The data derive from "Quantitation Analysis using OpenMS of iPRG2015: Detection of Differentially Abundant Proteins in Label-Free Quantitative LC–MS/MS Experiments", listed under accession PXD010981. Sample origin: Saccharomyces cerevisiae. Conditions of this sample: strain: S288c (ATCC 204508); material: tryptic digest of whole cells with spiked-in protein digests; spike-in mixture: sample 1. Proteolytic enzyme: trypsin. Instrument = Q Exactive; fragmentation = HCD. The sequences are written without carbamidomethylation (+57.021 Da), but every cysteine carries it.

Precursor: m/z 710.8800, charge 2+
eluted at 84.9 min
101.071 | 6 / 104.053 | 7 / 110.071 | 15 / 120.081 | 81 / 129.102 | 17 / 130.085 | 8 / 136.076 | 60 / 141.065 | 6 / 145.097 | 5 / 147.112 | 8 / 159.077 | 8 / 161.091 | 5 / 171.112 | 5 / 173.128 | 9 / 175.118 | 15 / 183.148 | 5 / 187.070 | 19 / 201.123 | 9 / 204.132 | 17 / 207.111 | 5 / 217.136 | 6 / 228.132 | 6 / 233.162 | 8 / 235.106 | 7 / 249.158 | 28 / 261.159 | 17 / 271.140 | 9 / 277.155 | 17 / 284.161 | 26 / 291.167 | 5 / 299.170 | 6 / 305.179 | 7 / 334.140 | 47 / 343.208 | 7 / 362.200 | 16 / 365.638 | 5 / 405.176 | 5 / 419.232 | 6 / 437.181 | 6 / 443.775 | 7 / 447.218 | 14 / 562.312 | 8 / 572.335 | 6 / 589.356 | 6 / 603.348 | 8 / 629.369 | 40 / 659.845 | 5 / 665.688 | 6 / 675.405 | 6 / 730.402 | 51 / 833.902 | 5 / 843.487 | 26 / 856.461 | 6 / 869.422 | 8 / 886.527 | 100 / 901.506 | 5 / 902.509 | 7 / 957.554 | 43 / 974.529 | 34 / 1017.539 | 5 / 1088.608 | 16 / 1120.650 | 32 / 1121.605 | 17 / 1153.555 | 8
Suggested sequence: GEFIMITGPIGTGK
Assignment confidence: secure, 99%
Modifications: none
Molecular formula: C64H105N15O19S
Error: +1.6 ppm
Cleavages seen: 10 of 13
Protein match: Oligomycin resistance ATP-dependent permease YOR1 (YOR1, P53049)
Position in protein: 614-627
Order taken from the database: G1-E2, T7-G8, P9-I10
Fragment assignments:
ion	m/z
y1	147.112
y2	204.132
y3	305.179
y4	362.200
y6	572.335
y8	730.402
y9	843.487
y10	974.529
b2	187.070
b3	334.140
b4	447.218
y1-H2O	129.102
y1-NH3	130.085
a2	159.077
imm(M)	104.053
imm(F)	120.081